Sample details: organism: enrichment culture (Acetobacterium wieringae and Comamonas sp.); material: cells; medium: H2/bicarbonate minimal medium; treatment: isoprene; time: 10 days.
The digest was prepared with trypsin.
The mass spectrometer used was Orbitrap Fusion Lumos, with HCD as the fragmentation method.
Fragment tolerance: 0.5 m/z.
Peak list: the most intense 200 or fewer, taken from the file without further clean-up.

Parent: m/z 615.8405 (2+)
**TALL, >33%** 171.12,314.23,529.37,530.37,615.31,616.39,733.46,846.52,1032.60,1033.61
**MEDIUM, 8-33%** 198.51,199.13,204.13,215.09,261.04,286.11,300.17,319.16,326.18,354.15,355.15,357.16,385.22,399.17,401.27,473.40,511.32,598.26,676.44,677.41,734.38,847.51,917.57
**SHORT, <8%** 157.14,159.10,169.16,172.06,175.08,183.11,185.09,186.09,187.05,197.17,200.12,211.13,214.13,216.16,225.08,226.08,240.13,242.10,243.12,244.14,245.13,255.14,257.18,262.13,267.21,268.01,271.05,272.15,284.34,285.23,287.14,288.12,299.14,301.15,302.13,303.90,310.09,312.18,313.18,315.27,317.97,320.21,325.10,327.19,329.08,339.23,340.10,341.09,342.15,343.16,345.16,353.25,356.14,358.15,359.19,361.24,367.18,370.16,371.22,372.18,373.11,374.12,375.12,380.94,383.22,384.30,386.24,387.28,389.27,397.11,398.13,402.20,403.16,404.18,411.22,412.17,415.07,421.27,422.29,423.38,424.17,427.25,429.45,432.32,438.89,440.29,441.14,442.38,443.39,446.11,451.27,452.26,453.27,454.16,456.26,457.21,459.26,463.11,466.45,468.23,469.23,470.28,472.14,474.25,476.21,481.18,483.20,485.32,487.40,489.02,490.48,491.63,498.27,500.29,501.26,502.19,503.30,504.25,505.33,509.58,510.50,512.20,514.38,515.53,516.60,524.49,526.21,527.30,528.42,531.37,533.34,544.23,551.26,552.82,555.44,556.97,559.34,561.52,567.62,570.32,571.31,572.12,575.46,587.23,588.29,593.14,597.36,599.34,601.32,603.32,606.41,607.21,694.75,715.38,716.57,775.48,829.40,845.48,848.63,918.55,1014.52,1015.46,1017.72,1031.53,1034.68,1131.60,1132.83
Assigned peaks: 204.13 y2, 319.16 y3, 432.32 y4, 529.37 y5, 676.44 y6, 733.46 y7, 846.52 y8, 917.57 y9, 1032.60 y10, 199.13 b2, 314.23 b3, 385.22 b4, 555.44 b6, 511.32 y5-H2O, 171.12 a2, 286.11 a3, 386.24 b4 iso1, 530.37 y5 iso1, 677.41 y6 iso1, 734.38 y7 iso1, 847.51 y8 iso1, 918.55 y9 iso1, 1033.61 y10 iso1
Proposed peptide: VVN[+0.9840]ALGFPIDGK (secure, 99%)
Mods: deamidation on N3
Molecular formula: C57H91N13O17
Error: +0.7 ppm
Cleavages seen: 9 of 11
Measured neutral mass: 1229.666 Da
Stretches of unproven order: G11-K12